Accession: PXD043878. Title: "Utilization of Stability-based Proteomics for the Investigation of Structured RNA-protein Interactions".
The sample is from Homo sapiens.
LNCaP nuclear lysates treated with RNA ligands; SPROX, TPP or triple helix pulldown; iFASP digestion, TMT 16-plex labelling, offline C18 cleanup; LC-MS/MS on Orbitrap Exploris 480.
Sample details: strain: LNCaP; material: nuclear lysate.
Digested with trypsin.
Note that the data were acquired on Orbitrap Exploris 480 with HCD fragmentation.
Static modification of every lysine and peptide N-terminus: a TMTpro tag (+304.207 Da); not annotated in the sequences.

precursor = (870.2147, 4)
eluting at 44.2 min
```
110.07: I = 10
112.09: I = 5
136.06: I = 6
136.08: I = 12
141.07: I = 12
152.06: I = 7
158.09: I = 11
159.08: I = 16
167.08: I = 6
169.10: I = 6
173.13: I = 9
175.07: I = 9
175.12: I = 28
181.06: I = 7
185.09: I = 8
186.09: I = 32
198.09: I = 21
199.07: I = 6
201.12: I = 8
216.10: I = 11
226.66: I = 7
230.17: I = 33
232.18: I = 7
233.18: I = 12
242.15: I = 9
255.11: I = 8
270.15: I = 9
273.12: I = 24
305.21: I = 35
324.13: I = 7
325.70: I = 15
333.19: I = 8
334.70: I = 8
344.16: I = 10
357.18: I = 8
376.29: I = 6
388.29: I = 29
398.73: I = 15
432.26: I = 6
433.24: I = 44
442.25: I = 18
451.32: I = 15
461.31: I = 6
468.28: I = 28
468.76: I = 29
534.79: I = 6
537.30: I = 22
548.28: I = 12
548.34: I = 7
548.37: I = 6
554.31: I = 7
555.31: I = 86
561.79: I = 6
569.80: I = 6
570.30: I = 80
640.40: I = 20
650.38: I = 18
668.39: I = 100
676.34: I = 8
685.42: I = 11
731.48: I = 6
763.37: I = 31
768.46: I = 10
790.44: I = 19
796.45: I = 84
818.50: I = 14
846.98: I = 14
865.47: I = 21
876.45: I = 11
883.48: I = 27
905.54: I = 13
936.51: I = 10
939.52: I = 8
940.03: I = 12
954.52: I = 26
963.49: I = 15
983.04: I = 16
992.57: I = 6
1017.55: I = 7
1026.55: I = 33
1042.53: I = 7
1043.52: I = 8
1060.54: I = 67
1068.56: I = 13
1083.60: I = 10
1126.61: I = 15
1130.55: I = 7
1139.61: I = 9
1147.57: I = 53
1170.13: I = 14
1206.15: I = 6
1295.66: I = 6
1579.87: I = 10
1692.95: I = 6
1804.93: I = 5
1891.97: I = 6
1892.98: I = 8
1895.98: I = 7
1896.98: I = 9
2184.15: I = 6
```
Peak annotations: y_1 (175.12) | y_3 (333.19) | y_5 (548.28) | y_6 (676.34) | y_7 (763.37) | y_8 (876.45) | y_9 (963.49) | y_10 (1060.54) | y_11 (1147.57) | y_12 (1579.87) | y_12 2+ (790.44) | y_13 (1692.95) | y_13 2+ (846.98) | y_15 2+ (939.52) | y_16 2+ (983.04) | y_17 2+ (1026.55) | y_19 2+ (1126.61) | y_20 2+ (1170.13) | b_1 (468.28) | b_2 (555.31) | b_3 (668.39) | b_4 (796.45) | b_5 (883.48) | b_6 (954.52) | b_7 (1068.56) | b_8 (1139.61) | y_1-NH3 (158.09) | y_10-H2O (1042.53) | y_10-NH3 (1043.52) | y_11-NH3 (1130.55) | y_17-H2O 2+ (1017.55) | b_2-H2O (537.30) | b_3-H2O (650.38) | b_5-H2O (865.47) | b_6-H2O (936.51) | b_10-H2O (1295.66) | a_3 (640.40) | a_4 (768.46) | internal SA-H2O (141.07) | internal SA (159.08) | internal SP-H2O (167.08) | internal SL-CO (173.13) | internal SS (175.07) | internal SP (185.09) | internal AN (186.09) | internal QS-H2O (198.09) | internal SL (201.12) | internal QS (216.10) | internal LQ (242.15) | internal SAN-H2O (255.11) | internal SAN (273.12) | internal QSQ (344.16) | internal GQLK (731.48) | imm(R-NH3) (112.09) | imm(Y) (136.08) | intact tag (305.21) | y_15 2+ 13C (940.03)
Sequence: YSLQSANASSLSSGQLKSPSLSQSQASR (0.99)
Mods: only the fixed ones
Precursor mass error: -1.7 ppm
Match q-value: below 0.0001
Source protein: Activity-dependent neuroprotector homeobox protein (ADNP, Q9H2P0)
Position in protein: 392-419
Protein's organism: Homo sapiens
Precursor neutral mass: 3476.830 Da